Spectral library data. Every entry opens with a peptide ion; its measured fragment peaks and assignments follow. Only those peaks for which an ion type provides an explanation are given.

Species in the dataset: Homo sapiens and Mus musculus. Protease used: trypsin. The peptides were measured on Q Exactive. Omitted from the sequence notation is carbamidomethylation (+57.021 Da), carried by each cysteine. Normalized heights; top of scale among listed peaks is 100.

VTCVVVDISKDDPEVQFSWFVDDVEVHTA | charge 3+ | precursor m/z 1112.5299
260.11 (20) <int. CV>
310.15 (40) <y3-H2O>
328.16 (89) <y3>
343.14 (51) <b3-H2O>
359.18 (23) <int. CVV>
361.15 (62) <b3>
409.22 (27) <y4-H2O>
427.23 (29) <y4>
460.22 (90) <b4>
556.28 (33) <y5>
559.29 (69) <b5>
655.34 (25) <y6>
658.36 (27) <b6>
770.37 (30) <y7>
779.37 (34) <b14(2+)>
885.39 (61) <y8>
966.47 (27) <b17(2+)>
984.46 (69) <y9>
1101.61 (32) <b10>
1131.53 (100) <y10>
1317.61 (48) <y11>
1331.65 (57) <b12>
1404.64 (60) <y12>
1405.65 (60) <y12 M+1>
1551.72 (39) <y13>
1557.75 (36) <b14>
1656.81 (29) <b15>
1657.81 (32) <b15 M+1>
1662.76 (26) <y14-NH3>
Confidence in the match: very strong